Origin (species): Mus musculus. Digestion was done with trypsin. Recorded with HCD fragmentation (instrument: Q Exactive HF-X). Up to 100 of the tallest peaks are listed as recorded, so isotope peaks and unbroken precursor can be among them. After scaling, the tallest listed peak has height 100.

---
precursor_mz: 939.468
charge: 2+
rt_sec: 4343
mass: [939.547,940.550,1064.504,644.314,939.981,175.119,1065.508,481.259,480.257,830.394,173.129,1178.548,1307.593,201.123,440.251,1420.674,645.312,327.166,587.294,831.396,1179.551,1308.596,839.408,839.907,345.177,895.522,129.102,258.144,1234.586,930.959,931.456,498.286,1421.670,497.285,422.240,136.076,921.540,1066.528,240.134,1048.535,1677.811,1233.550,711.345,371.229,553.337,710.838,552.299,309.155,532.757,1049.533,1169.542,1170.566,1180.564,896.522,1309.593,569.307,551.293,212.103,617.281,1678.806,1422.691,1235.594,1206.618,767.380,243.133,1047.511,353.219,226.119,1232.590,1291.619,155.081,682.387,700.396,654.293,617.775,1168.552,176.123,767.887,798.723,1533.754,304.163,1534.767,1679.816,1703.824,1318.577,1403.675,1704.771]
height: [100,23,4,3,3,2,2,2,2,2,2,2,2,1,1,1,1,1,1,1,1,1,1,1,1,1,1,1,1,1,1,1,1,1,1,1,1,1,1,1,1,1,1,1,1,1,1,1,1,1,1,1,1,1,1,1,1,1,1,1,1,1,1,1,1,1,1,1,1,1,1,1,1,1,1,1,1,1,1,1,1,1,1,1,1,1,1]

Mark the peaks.
y1 (175.119) | y2 (304.163) | y4 (587.294) | y5 (644.314) | y6 (830.394) | y8 (1064.504) | y8^2 (532.757) | y9 (1178.548) | y10 (1307.593) | y10^2 (654.293) | y11 (1420.674) | y11^2 (710.838) | y12 (1533.754) | y12^2 (767.380) | y14 (1677.811) | y14^2 (839.408) | b2 (201.123) | b3 (258.144) | b4 (345.177) | b10 (1048.535) | b15 (1703.824) | b3-H2O (240.134) | b4-H2O (327.166) | b5-H2O (440.251) | b6-H2O (553.337) | a2 (173.129) | parent-NH3^2 (930.959) | internal GP (155.081) | internal NP (212.103) | internal LE (243.133) | internal IGSL (371.229) | y1+i (176.123) | y5+i (645.312) | y11^2+i (711.345) | y12^2+i (767.887) | y6+i (831.396) | y14^2+i (839.907) | parent-NH3^2+i (931.456) | b10+i (1049.533) | y8+i (1065.508) | y9+i (1179.551) | y9+2i (1180.564) | y10+i (1308.596) | y10+2i (1309.593) | y11+i (1421.670) | y12+i (1534.767) | y14+i (1678.806) | y14+2i (1679.816)

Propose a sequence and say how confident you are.
SIGSLLENPHWGPWER
Certainty: 99%

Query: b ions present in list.
b2, b3, b4, b10 and b15.

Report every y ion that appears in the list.
y1, y2, y4, y5, y6, y8, y9, y10, y11, y12 and y14.